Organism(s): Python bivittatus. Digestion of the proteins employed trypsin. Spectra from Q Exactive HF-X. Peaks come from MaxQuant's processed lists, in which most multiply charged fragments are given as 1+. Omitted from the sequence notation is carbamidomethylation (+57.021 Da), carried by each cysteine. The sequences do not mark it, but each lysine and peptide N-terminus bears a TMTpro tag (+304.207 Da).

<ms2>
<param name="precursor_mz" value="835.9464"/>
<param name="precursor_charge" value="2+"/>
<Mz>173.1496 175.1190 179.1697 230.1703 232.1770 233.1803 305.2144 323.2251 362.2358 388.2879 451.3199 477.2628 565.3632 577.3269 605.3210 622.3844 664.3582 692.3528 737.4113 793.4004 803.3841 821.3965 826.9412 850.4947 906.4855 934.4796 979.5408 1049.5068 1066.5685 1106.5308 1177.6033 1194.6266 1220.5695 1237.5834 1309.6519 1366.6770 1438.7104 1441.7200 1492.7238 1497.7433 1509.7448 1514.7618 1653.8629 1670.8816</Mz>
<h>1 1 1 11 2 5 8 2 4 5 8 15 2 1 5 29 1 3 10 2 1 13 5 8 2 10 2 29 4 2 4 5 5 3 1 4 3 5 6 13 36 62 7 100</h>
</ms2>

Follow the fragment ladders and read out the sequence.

Precursor m/z 835.9464 at 2+ works out to 1669.878 Da neutral mass.

y ladder (C-terminus first), start = water + proton (19.018):
y1 451.3199: +432.3021 = K(+304.21)
y2 565.3632: +114.0433 = N
y3 622.3844: +57.0212 = G
y4 737.4113: +115.0269 = a mass that would fit D
y5 850.4947: +113.0834 = L/I
y6 979.5408: +129.0461 = E
y7 1066.5685: +87.0277 = S
y8 1194.6266: +128.0581 = Q
y9 1309.6519: +115.0253 = D
From the final y ion to the whole peptide (MH+): 361.23 = G with the terminal +304.21

b series, reading in from the N-terminus, initial value a proton (1.007):
b1 362.2358: +361.2285 = G with the terminal +304.21
b2 477.2628: +115.0270 = D
b3 605.3210: +128.0582 = Q
b4 692.3528: +87.0318 = S
b5 821.3965: +129.0437 = E
b6 934.4796: +113.0831 = L/I
b7 1049.5068: +115.0272 = a mass that would fit D
b8 1106.5308: +57.0240 = G
b9 1220.5695: +114.0387 = N
Subtract the last b ion from the whole peptide (MH+, less water): 432.31 = K(+304.21)

So far the sequence reads GDQSEL[115.0272]GNK, with masses in place of the unread parts. L is written for L/I.

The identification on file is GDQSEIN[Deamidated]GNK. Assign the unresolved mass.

The gap of 115.0272 is N[Deamidated], calculated 115.027.
Total: 1669.877 Da calculated, 1669.878 Da from the precursor.

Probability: 99%
Fragment ions:
whole tag: 305.2144
b1: 362.2358
y1: 451.3199
b2: 477.2628
y2: 565.3632
a3: 577.3269
b3: 605.3210
y3: 622.3844
a4: 664.3582
b4: 692.3528
y4: 737.4113
a5: 793.4004
b5-H2O: 803.3841
b5: 821.3965
precursor-H2O++: 826.9412
y5: 850.4947
a6: 906.4855
b6: 934.4796
y6: 979.5408
b7: 1049.5068
y7: 1066.5685
b8: 1106.5308
y8-NH3: 1177.6033
y8: 1194.6266
b9: 1220.5695
y9: 1309.6519
precursor: 1670.8816